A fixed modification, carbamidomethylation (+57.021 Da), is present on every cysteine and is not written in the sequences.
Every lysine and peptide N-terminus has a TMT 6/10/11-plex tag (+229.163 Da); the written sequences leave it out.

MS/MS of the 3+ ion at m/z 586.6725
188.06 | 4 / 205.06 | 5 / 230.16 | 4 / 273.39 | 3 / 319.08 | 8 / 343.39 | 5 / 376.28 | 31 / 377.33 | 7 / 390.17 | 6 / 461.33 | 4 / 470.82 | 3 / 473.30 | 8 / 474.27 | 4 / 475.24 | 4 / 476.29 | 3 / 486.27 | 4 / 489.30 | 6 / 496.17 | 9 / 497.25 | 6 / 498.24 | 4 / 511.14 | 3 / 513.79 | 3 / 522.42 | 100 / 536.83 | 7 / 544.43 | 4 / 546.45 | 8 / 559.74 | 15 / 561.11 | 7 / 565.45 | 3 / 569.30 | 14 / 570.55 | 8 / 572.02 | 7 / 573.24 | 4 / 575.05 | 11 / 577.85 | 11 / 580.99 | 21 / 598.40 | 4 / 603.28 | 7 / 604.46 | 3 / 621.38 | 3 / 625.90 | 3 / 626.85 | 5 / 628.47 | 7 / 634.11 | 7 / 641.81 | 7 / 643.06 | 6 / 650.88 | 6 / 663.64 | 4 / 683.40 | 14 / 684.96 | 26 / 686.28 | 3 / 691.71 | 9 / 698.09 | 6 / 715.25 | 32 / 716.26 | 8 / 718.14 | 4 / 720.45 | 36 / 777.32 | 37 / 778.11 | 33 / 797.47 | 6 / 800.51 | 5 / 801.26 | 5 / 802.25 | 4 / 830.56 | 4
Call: M(ox)PVIKPDIANW
Confidence: very high
PTMs: oxidation on M1; Theoretical neutral mass: 1756.9952 Da; Matched intensity: 45%; Bonds covered: 6 of 10; Neutral mass: 1756.996 Da; Peptide ends: one end was not made by the enzyme; Order not shown by the fragments: P2-I4, P6-I8
Identified fragments: 205.06 -> y1; 319.08 -> y2; 390.17 -> y3; 715.25 -> y6; 691.71 -> y10++; 686.28 -> b4; 522.42 -> b5++; 684.96 -> b8++; 720.45 -> b9++; 777.32 -> b10++; 580.99 -> precursor-H2O+++; 716.26 -> y6 13C

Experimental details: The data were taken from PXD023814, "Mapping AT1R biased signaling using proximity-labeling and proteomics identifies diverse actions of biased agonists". The sample was prepared from Homo sapiens. Sample details: material: cells (streptavidin-enriched proximity-labeled proteins); genotype: doxycycline-inducible AT1R-APEX overexpression; extract: biotin-streptavidin enrichment; method: TMT multiplexed labeling, Orbitrap. The digesting enzyme was trypsin. Spectra were acquired by CID fragmentation. Low-resolution MS/MS; allow 0.5 m/z on fragment masses.